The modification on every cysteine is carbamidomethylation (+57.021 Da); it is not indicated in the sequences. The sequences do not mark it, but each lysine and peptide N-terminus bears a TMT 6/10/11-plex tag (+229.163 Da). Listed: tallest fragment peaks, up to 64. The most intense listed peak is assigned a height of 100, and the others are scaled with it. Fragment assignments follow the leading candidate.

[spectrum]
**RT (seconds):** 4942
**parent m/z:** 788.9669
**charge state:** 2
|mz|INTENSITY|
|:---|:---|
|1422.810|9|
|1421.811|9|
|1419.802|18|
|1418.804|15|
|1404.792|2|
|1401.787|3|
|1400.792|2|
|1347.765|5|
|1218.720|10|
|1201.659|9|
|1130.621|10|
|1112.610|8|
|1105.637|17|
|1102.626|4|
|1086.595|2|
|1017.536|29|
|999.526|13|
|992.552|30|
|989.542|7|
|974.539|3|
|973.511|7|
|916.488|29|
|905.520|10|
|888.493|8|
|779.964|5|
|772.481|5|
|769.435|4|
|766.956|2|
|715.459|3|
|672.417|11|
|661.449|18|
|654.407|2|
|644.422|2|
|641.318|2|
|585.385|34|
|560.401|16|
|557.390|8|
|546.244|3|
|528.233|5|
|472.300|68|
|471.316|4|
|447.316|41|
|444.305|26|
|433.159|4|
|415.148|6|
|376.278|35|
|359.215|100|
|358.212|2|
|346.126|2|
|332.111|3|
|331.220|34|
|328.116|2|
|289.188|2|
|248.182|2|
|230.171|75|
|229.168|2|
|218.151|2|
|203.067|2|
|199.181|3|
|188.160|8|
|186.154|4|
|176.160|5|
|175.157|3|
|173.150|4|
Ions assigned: 376.278 is y1; 447.316 is y2; 560.401 is y3; 661.449 is y4; 905.520 is y6; 992.552 is y7; 1105.637 is y8; 1218.720 is y9; 359.215 is b1; 472.300 is b2; 585.385 is b3; 672.417 is b4; 916.488 is b6; 1017.536 is b7; 1130.621 is b8; 1201.659 is b9; 644.422 is y4-17; 772.481 is y5-18; 888.493 is y6-17; 974.539 is y7-18; 654.407 is b4-18; 769.435 is b5-18; 999.526 is b7-18; 1112.610 is b8-18; 331.220 is a1; 444.305 is a2; 557.390 is a3; 989.542 is a7; 1102.626 is a8; 779.964 is precursor-18^2+; 203.067 is SD internal; 328.116 is DET-18 internal; 332.111 is SDE internal; 346.126 is DET internal; 433.159 is SDET internal; 230.171 is whole tag
Call: EIISDETIAK, secure, 99%
Monoisotopic mass: 1575.9125 Da | Error: +4.3 ppm | Bond coverage: 8 of 9 | Source protein: Isoleucine--tRNA ligase (ileS, B8FT35) | Protein positions: 473-482 | Order not fixed by the main ion series: D5-E6

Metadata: Source species: Desulfitobacterium hafniense DCB-2. Sample details: strain: DCB-2; material: cells; extract: OFF-Gel peptide fraction; fraction: 01. Digestion enzyme: trypsin. Which instrument and fragmentation? Orbitrap Fusion Lumos and HCD.